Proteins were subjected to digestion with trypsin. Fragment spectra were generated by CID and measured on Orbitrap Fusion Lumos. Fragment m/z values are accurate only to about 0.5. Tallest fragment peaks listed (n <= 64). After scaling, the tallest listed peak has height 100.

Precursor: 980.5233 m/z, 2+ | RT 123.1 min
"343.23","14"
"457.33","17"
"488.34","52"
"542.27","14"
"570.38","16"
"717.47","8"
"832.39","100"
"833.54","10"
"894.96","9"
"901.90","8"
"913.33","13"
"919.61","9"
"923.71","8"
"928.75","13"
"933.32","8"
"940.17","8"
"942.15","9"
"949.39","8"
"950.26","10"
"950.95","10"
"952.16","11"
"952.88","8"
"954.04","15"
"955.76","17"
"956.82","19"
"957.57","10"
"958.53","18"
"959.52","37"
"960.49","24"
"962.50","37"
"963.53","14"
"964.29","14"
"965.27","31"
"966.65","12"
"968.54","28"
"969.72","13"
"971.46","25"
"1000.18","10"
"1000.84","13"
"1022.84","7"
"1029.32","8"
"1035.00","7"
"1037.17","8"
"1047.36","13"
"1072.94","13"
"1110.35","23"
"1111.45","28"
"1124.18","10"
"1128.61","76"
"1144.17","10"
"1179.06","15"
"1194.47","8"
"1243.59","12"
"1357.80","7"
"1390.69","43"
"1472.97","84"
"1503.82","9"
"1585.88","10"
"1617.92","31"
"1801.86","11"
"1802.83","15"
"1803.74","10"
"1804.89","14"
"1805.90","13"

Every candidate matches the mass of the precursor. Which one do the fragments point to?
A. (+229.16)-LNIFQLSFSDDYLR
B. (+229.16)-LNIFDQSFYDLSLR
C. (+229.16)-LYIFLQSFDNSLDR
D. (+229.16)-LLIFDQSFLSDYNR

Selected: B, (+229.16)-LNIFDQSFYDLSLR.

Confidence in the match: firm
Fragment ions: y4 at 488.34, y9 at 1128.61, y10 at 1243.59, y11 at 1390.69, y12 at 1503.82, y13 at 1617.92, b1 at 343.23, b2 at 457.33, b3 at 570.38, b4 at 717.47, b5 at 832.39, b8 at 1194.47, b9 at 1357.80, b11 at 1585.88, a3 at 542.27, prec-H2O 2+ at 971.46, b5 13C at 833.54